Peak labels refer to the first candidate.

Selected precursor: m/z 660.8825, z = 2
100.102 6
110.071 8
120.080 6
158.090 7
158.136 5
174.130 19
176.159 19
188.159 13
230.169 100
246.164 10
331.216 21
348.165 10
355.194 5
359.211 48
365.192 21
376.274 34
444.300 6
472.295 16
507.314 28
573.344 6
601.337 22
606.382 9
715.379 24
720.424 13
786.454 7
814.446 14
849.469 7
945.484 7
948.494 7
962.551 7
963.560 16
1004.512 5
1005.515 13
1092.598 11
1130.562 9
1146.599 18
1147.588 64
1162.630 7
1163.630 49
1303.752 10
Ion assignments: 376.274 y1, 507.314 y2, 606.382 y3, 720.424 y4, 849.469 y5, 962.551 y6, 359.211 b1, 472.295 b2, 601.337 b3, 715.379 b4, 814.446 b5, 945.484 b6, 331.216 a1, 444.300 a2, 573.344 a3, 786.454 a5, 230.169 intact tag
Best candidate: (+229.16)-ELENVMK(+229.16) [secure]
Molecular formula: C52[13C]8H103N11[15N]2O17S; Monoisotopic mass: 1319.7525 Da; Backbone bonds with an ion: 6 of 6; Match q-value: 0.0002; Neutral mass: 1319.750 Da; Order not shown by the fragments: none

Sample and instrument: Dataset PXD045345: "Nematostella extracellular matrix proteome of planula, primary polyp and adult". Species: Nematostella vectensis. Sample conditions: material: decellularized mesoglea (extracellular matrix). Cleavage enzyme: trypsin. What were the spectra measured on? Q Exactive.